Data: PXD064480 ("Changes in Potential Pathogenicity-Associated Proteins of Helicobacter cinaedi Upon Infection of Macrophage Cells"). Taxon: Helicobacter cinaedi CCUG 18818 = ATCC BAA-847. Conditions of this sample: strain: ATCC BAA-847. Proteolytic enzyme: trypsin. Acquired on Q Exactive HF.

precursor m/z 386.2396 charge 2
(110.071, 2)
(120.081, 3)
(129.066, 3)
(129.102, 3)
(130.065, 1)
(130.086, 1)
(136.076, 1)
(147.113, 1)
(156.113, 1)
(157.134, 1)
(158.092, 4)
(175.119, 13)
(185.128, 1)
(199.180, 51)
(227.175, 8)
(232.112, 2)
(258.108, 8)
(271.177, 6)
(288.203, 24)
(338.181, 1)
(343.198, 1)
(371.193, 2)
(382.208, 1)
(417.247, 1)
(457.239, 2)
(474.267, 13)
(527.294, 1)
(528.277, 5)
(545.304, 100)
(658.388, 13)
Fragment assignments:
  175.119 y1+ +R
  288.203 y2+ +L
  417.247 y3+ +E
  474.267 y4+ +G
  545.304 y5+ +A
  658.388 y6+ +I
  227.175 b2+ +LI
  158.092 y1-NH3+
  271.177 y2-NH3+
  457.239 y4-NH3+
  527.294 y5-H2O+
  528.277 y5-NH3+
  199.180 a2+
  129.066 internal AG
  157.134 internal IA-CO
  185.128 internal IA
  258.108 internal AGE
  371.193 internal IAGE
Possible identities:
1. LIAGELR	0.99
Modified residues: none
Chemical formula: C34H62N10O10
Calculated monoisotopic mass: 770.4650 Da
Bond coverage: 6 of 6
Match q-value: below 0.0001
From protein: Aspartate ammonia-lyase (aspA, A0AAI8QH55)
Location: 81-87
Protein's organism: Helicobacter cinaedi